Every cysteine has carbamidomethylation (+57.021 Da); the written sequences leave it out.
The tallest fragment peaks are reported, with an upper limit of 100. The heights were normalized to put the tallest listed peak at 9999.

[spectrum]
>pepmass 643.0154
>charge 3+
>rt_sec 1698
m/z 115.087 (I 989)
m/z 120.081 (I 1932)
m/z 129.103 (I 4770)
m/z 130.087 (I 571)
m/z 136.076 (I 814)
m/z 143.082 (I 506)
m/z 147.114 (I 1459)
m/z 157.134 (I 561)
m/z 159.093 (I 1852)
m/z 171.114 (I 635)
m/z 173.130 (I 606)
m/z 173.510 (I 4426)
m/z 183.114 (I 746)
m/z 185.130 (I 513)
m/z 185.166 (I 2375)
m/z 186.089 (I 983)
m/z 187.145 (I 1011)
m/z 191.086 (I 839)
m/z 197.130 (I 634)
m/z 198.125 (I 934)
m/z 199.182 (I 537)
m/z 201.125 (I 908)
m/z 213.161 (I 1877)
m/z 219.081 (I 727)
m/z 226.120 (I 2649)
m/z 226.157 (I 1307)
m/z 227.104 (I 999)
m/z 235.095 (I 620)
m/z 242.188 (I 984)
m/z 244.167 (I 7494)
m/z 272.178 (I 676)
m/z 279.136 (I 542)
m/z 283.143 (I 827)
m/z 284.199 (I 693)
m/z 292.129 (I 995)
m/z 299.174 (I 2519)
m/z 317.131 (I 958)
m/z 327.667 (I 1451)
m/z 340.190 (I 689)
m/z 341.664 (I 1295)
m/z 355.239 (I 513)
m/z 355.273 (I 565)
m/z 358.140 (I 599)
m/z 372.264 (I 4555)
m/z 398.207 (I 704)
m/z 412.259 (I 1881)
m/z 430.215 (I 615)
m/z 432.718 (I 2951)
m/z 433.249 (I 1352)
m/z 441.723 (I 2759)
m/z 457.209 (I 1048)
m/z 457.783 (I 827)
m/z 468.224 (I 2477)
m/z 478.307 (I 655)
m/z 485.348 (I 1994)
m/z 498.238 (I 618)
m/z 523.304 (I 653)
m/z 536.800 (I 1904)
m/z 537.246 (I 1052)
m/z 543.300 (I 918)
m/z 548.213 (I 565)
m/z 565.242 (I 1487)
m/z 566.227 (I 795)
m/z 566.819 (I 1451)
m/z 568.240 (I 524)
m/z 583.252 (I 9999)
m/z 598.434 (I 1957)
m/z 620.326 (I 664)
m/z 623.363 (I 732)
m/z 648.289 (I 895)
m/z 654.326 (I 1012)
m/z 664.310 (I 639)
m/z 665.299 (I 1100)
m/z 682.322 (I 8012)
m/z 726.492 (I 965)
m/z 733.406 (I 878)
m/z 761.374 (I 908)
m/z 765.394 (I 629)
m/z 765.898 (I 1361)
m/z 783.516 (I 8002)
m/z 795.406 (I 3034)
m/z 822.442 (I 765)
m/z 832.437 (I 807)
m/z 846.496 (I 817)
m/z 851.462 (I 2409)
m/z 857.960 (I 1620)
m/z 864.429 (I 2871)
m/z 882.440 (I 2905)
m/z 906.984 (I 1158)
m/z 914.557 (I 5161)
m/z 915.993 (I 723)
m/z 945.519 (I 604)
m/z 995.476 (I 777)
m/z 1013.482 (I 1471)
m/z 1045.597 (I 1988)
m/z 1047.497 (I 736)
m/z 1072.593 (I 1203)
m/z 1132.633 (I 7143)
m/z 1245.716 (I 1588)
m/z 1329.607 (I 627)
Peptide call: PQGGQDVISMMGQLLKPK - 99%
PTMs: none; Theoretical neutral mass: 1926.0067 Da; Bonds covered: 15 of 17; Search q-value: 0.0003; Protein match: RuvB-like protein 1 (RVB1, Q03940); Location: 259-276; Measured neutral mass: 1926.024 Da
Annotation: [(147.114, "y1"), (244.167, "y2"), (372.264, "y3"), (485.348, "y4"), (598.434, "y5"), (726.492, "y6"), (783.516, "y7"), (914.557, "y8"), (457.783, "y8 2+"), (1045.597, "y9"), (523.304, "y9 2+"), (1132.633, "y10"), (566.819, "y10 2+"), (1245.716, "y11"), (623.363, "y11 2+"), (851.462, "y16 2+"), (226.120, "b2"), (283.143, "b3"), (468.224, "b5"), (583.252, "b6"), (682.322, "b7"), (795.406, "b8"), (882.440, "b9"), (1013.482, "b10"), (1329.607, "b13"), (129.103, "y1-H2O"), (130.087, "y1-NH3"), (226.157, "y2-H2O"), (355.239, "y3-NH3"), (906.984, "y17-NH3 2+"), (565.242, "b6-H2O"), (566.227, "b6-NH3"), (664.310, "b7-H2O"), (665.299, "b7-NH3"), (864.429, "b9-H2O"), (995.476, "b10-H2O"), (198.125, "a2"), (654.326, "a7"), (173.130, "int. IS-CO"), (183.114, "int. IS-H2O"), (185.166, "int. VI-CO"), (186.089, "int. QG"), (191.086, "int. SM-CO"), (201.125, "int. IS"), (213.161, "int. VI"), (219.081, "int. SM"), (242.188, "int. LK"), (299.174, "int. GQL"), (317.131, "int. MGQ"), (355.273, "int. LLK"), (358.140, "int. GGQD"), (412.259, "int. GQLL"), (430.215, "int. MGQL")]

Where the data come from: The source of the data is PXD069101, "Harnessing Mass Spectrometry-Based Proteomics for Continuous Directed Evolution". The sample originates from Saccharomyces cerevisiae. Sample details: method: nano C18 LC, Orbitrap Fusion DDA, label-free. Digestion was done with trypsin. The fragments were produced by HCD.